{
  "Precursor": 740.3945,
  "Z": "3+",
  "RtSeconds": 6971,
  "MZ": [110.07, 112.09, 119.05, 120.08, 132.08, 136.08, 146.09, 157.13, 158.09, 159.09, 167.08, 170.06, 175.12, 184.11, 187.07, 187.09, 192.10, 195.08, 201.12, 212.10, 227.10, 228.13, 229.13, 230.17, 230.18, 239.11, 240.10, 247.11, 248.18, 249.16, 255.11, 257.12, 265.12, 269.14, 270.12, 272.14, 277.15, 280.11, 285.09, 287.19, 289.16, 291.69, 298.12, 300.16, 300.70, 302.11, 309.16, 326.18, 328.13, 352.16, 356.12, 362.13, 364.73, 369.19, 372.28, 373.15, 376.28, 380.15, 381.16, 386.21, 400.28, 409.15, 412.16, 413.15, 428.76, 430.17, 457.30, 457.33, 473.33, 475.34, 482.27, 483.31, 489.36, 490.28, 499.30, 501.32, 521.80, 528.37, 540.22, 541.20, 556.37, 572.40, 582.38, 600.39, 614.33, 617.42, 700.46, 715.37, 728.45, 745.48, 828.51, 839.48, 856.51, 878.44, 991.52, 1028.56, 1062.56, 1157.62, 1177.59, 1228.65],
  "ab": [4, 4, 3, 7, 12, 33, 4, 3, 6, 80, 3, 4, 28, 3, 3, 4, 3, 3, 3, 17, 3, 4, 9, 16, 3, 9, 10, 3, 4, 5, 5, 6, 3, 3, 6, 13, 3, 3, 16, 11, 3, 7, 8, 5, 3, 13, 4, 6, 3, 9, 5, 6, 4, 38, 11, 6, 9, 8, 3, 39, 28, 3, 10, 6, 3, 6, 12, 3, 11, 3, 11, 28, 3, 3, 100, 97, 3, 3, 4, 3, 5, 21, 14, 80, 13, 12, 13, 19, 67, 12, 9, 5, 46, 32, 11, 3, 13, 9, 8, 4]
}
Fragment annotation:
- imm(R-NH3), 112.09
- imm(Y), 136.08
- y1-NH3, 158.09
- imm(W), 159.09
- y1, 175.12
- int. PN-CO, 184.11
- int. DA, 187.07
- int. TV, 201.12
- int. PN, 212.10
- int. VQ, 228.13
- int. QQ-CO, 229.13
- intact tag, 230.17
- int. YT-H2O, 247.11
- int. LY-CO, 249.16
- int. QQ, 257.12
- int. YT, 265.12
- y2-NH3, 272.14
- int. LY, 277.15
- b1, 287.19
- y2, 289.16
- int. DAL, 300.16
- int. WD, 302.11
- int. YTD-H2O, 362.13
- y3-NH3, 369.19
- a2, 372.28
- int. WDA, 373.15
- int. YTD, 380.15
- y3, 386.21
- b2, 400.28
- int. QWD, 430.17
- a3, 473.33
- y4-NH3, 482.27
- b3-H2O, 483.31
- y4, 499.30
- b3, 501.32
- a4, 572.40
- b4-H2O, 582.38
- b4, 600.39
- y5, 614.33
- a5, 700.46
- y6, 715.37
- b5, 728.45
- a6, 828.51
- b6-NH3, 839.48
- b6, 856.51
- y7, 878.44
- y8, 991.52
- y9, 1062.56
- b8, 1157.62
- y10, 1177.59
- b9, 1228.65
Suggested sequence: (+229.16)-GLTVQQWDALYTDLPNR (99%)
Modifications: a TMT 6/10/11-plex tag on the N-terminus; Formula: C97[13C]4H156N25[15N]O30; Monoisotopic mass: 2218.1585 Da; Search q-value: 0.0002; Protein: Phosphoacetylglucosamine mutase (PGM3, O95394); Taxon: Homo sapiens; Residues the ladder does not order: none

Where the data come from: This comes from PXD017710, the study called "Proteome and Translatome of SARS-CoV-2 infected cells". The analysed material came from Homo sapiens. The sample: run type: fraction series; material: cells; fraction: 5. Protease for the digest: trypsin. Instrument: Q Exactive HF; fragmentation: HCD.